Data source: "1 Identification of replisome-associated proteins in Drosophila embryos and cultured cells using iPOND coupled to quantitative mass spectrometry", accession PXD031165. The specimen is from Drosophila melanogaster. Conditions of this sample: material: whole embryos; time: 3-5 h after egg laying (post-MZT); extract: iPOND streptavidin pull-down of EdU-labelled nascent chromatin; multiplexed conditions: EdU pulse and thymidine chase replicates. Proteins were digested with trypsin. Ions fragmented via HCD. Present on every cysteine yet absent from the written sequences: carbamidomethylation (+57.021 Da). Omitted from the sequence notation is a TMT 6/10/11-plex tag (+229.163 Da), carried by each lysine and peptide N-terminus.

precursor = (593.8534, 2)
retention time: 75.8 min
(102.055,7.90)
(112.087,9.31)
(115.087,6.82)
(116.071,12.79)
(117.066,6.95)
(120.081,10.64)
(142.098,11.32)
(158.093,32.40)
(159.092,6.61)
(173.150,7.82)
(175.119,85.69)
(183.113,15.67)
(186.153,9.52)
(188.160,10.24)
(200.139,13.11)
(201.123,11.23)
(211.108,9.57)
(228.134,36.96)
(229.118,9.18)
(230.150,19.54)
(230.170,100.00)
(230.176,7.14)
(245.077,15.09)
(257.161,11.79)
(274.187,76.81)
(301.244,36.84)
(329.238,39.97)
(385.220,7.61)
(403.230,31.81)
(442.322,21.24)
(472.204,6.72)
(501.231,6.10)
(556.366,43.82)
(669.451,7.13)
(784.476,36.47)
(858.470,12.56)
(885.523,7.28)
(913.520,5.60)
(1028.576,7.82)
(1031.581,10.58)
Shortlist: {"VLNLDEVR": 0.95}
PTMs: only the fixed ones | Error: +0.2 ppm | Intensity explained: 81% | Bonds covered: 7 of 7 | Precursor neutral mass: 1185.692 Da
Matched peaks: 102.055 = immonium E | 112.087 = immonium R-NH3 | 158.093 = y1-NH3 | 175.119 = y1 | 200.139 = internal-LN-CO | 201.123 = internal-LD-CO | 228.134 = internal-LN | 229.118 = internal-LD | 230.170 = cleaved tag | 245.077 = internal-DE | 257.161 = y2-NH3 | 274.187 = y2 | 301.244 = a1 | 329.238 = b1 | 385.220 = y3-H2O | 403.230 = y3 | 442.322 = b2 | 472.204 = internal-NLDE | 501.231 = y4-NH3 | 556.366 = b3 | 669.451 = b4 | 784.476 = b5 | 858.470 = y7 | 885.523 = a6 | 913.520 = b6